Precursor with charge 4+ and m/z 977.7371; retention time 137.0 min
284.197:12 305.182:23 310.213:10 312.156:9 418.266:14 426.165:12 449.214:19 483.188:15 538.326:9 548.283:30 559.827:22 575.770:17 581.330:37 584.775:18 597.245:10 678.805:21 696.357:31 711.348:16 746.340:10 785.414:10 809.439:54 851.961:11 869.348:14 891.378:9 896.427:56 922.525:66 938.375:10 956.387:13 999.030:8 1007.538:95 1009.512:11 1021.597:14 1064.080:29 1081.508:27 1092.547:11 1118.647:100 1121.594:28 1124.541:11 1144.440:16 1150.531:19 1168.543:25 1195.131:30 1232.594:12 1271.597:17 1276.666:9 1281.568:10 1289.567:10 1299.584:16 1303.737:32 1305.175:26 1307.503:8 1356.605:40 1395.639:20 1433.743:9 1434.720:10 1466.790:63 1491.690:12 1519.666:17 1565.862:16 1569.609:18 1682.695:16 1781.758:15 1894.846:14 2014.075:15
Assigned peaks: 284.197 [b3], 305.182 [y3], 310.213 [IPV internal], 312.156 [PVD internal], 418.266 [y4], 426.165 [YFD internal], 449.214 [PVDH internal], 483.188 [GYFD internal], 538.326 [PVILD internal], 548.283 [PVDHV internal], 559.827 [y10++], 575.770 [b11-H2O++], 581.330 [y5], 584.775 [b11++], 678.805 [b13++], 696.357 [y6], 711.348 [PVDHVY internal], 809.439 [y7], 851.961 [y15++], 891.378 [b16++], 896.427 [b8], 922.525 [y8], 999.030 [y18-NH3++], 1007.538 [y18++], 1021.597 [y9], 1064.080 [y19++], 1081.508 [b10], 1118.647 [y10], 1121.594 [y20++], 1150.531 [b11-H2O], 1168.543 [b11], 1195.131 [y21++], 1232.594 [y33+++], 1276.666 [y22++], 1281.568 [b12-H2O], 1299.584 [b12], 1303.737 [y12], 1305.175 [y23++], 1356.605 [b13], 1395.639 [b25++], 1466.790 [y13], 1519.666 [b14], 1565.862 [y14], 1781.758 [b16], 1894.846 [b17], 2014.075 [y18]
Proposed sequence: VLAC[Carbamidomethyl]DLHSGQSMGYFDIPVDHVYGQPVILDYLASK (good, 90%)
Elemental formula: C177H267N43O53S2; Cleavages seen: 23 of 34; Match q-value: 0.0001

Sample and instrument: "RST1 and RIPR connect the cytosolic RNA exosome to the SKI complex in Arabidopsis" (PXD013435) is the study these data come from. This one is from Arabidopsis thaliana. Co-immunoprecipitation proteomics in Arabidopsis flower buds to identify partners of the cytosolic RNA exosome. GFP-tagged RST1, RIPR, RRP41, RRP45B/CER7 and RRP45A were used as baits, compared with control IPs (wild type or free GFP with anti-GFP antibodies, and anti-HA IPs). Sample conditions: strain: Col-0; material: flower buds. Protein digestion was performed with trypsin. Measurements were performed with Q Exactive as the instrument.